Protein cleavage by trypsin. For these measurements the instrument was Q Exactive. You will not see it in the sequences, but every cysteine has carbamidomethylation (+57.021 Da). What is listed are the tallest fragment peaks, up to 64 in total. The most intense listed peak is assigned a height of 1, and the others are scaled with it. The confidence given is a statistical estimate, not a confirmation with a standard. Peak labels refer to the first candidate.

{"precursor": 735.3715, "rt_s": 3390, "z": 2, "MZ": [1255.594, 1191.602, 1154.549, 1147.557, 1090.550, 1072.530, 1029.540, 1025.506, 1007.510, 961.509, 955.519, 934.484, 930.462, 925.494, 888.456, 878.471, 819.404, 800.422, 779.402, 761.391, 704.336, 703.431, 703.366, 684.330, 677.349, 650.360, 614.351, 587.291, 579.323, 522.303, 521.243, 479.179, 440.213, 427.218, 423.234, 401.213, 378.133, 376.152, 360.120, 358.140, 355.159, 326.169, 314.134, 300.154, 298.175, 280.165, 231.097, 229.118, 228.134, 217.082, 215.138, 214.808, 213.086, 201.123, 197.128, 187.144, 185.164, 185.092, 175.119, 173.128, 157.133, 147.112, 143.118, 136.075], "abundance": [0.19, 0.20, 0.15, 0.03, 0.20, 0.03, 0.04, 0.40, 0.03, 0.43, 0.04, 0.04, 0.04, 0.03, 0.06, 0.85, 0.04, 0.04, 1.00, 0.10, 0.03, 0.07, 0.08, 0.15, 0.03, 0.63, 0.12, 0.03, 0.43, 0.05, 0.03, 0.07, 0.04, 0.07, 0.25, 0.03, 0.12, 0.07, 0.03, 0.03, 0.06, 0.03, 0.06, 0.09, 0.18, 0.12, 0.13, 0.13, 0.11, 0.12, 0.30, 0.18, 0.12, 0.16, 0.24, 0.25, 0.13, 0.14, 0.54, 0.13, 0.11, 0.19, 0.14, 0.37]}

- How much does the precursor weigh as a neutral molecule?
  That works out to 1468.728 Da: (m/z − 1.00728) × 2.

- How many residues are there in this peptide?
  13 residues in total.

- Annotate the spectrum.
  175.12,y1
187.14,a2
197.13,b2-18
215.14,b2
298.18,b3-18
423.23,y3
427.22,b4-18
522.30,y4
579.32,y5
1025.51,y9
1154.55,y10
1255.59,y11

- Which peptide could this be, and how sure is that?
  ITTEMVESGVFTR - 0.99

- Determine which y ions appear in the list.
  y1, y3, y4, y5, y9, y10 and y11.

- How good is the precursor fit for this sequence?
  The computed m/z is 735.3689; the error is therefore +3.6 ppm.